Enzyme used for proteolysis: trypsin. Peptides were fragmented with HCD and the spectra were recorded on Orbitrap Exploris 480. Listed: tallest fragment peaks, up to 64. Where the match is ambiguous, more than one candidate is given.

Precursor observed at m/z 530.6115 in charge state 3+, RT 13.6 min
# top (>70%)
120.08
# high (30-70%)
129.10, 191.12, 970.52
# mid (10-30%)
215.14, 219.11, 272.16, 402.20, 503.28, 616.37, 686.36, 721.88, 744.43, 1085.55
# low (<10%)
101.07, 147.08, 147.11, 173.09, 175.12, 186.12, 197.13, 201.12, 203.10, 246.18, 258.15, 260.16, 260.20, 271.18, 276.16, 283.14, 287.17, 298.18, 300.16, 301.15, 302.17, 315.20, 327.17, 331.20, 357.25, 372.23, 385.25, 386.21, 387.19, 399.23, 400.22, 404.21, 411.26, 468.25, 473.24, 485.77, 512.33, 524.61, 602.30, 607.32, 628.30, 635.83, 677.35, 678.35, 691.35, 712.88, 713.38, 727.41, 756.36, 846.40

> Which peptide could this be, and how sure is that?
#1 FATGKDPEQIVQEK, probability 99%

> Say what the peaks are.
101.07 -> immonium Q | 120.08 -> immonium F | 129.10 -> y1-18 | 147.11 -> y1 | 173.09 -> internal AT | 186.12 -> internal GK | 191.12 -> a2 | 219.11 -> b2 | 258.15 -> y2-18 | 276.16 -> y2 | 287.17 -> internal TGK | 301.15 -> internal GKD | 386.21 -> y3-18 | 387.19 -> y3-17 | 402.20 -> internal TGKD | 404.21 -> y3 | 468.25 -> internal PEQI | 485.77 -> y8(2+) | 503.28 -> y4 | 524.61 -> prec-18(3+) | 602.30 -> b6-18 | 607.32 -> y10(2+) | 616.37 -> y5 | 635.83 -> y11(2+) | 677.35 -> y12-18(2+) | 686.36 -> y12(2+) | 712.88 -> y13-18(2+) | 713.38 -> y13-18(2+)+i | 721.88 -> y13(2+) | 727.41 -> y6-17 | 744.43 -> y6 | 846.40 -> b8 | 970.52 -> y8 | 1085.55 -> y9

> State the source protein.
Aspartyl/glutamyl-tRNA(Asn/Gln) amidotransferase subunit B (gatB, A0A6N7IR52, Desulfofundulus thermobenzoicus), residues 401 to 414 (not unique: other genes encoding it, 1).

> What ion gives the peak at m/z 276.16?
What appears at m/z 276.16 is y2, namely the last 2 residues (EK), charge 1+.

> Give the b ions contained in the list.
b2 and b8.